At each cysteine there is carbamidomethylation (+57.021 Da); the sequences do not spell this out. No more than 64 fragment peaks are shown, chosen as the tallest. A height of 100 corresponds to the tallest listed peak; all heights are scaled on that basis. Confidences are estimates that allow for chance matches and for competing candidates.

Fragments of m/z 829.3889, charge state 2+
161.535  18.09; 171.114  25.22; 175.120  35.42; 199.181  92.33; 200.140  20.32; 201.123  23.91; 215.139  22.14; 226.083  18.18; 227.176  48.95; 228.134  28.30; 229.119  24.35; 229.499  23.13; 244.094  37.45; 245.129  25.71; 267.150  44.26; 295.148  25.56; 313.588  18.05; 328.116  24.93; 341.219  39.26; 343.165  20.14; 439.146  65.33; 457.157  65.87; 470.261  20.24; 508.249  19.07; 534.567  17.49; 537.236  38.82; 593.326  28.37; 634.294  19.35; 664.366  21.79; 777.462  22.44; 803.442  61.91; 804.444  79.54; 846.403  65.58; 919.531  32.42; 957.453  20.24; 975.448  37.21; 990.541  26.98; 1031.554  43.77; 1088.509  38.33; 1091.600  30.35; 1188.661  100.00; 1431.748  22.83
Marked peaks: y6 at 846.403 | y7 +E at 975.448 | b3 +[Gln->pyro-Glu]-QDT at 328.116 | b4 +E at 457.157 | y7-H2O at 957.453 | b4-H2O at 439.146 | int(EPFY) at 537.236
Matches:
- [Gln->pyro-Glu]-QDTEIIEPFYEYK, probability 90%
Mods: cyclisation to pyroglutamate on the N-terminus
Molecular formula: C78H108N14O26
Precursor mass error: +4.4 ppm
Matched intensity: 21%
Cleavages seen: 4 of 12
Order not shown by the fragments: Q1-T3, P8-K13
Apparently also in the isolation window: IINEPTAAALAFGLEK [z=2] - b2 at 227.176 | b3 at 341.219 | b4 at 470.261 | y6 at 664.366 | y9 at 919.531 | y12 at 1188.661 | y14 at 1431.748

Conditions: Experimental condition: organism: Plasmodium falciparum; strain: NF54; extract: streptavidin pull-down of biotinylated proteins; method: nanoLC-MS/MS Orbitrap Exploris 480 DDA positive mode. The peptides result from digestion with trypsin. Method used for fragmentation: HCD.